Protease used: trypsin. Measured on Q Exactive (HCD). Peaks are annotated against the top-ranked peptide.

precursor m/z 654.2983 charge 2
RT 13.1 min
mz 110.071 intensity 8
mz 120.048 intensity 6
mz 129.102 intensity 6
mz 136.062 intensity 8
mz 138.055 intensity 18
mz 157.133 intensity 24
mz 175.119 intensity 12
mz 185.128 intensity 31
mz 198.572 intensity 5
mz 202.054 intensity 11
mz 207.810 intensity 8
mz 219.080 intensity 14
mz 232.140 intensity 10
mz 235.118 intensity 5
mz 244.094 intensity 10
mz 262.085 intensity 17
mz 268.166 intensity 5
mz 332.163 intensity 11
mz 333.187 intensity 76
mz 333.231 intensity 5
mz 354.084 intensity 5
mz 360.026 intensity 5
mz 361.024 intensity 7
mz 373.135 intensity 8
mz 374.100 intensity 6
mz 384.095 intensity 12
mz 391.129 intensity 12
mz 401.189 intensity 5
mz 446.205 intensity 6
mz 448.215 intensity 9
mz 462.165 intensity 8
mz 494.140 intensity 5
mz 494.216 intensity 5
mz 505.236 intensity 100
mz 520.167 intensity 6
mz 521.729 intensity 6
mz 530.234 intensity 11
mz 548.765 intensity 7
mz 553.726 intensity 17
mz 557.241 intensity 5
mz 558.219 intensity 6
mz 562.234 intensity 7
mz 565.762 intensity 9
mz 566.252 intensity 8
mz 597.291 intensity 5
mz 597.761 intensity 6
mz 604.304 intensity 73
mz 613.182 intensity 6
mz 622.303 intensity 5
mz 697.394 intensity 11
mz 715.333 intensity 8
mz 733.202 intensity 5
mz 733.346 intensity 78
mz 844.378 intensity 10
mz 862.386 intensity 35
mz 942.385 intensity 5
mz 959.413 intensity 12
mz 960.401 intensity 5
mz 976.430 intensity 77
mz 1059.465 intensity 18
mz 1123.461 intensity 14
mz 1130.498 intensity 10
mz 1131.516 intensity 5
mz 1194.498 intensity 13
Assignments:
| m/z | ion |
|---|---|
| 157.133 | a(2)+ |
| 175.119 | y(1)+ |
| 185.128 | b(2)+ |
| 219.080 | internal AM[Oxidation] |
| 232.140 | y(2)+ |
| 244.094 | internal NE |
| 262.085 | internal M[Oxidation]N |
| 268.166 | b(3)-CH4SO+ |
| 332.163 | b(3)+ |
| 333.187 | y(3)+ |
| 373.135 | internal NEE |
| 391.129 | internal M[Oxidation]NE |
| 446.205 | b(4)+ |
| 448.215 | y(4)+ |
| 462.165 | internal AM[Oxidation]NE |
| 505.236 | y(5)+ |
| 520.167 | internal M[Oxidation]NEE |
| 530.234 | y(10)-CH4SO++ |
| 553.726 | y(10)-NH3++ |
| 557.241 | b(5)-H2O+ |
| 558.219 | b(5)-NH3+ |
| 562.234 | y(10)++ |
| 597.761 | y(11)++ |
| 604.304 | y(6)+ |
| 715.333 | y(7)-H2O+ |
| 733.346 | y(7)+ |
| 844.378 | y(8)-H2O+ |
| 862.386 | y(8)+ |
| 959.413 | y(9)-NH3+ |
| 976.430 | y(9)+ |
| 1059.465 | y(10)-CH4SO+ |
| 1123.461 | y(10)+ |
| 1130.498 | y(11)-CH4SO+ |
| 1194.498 | y(11)+ |
Suggested sequence: IAM[Oxidation]NEEVGDTGR (prob. 99%)
Modified residues: oxidation on M3 | Monoisotopic mass: 1306.5823 Da | Intensity explained: 79% | Backbone bonds with an ion: 11 of 11 | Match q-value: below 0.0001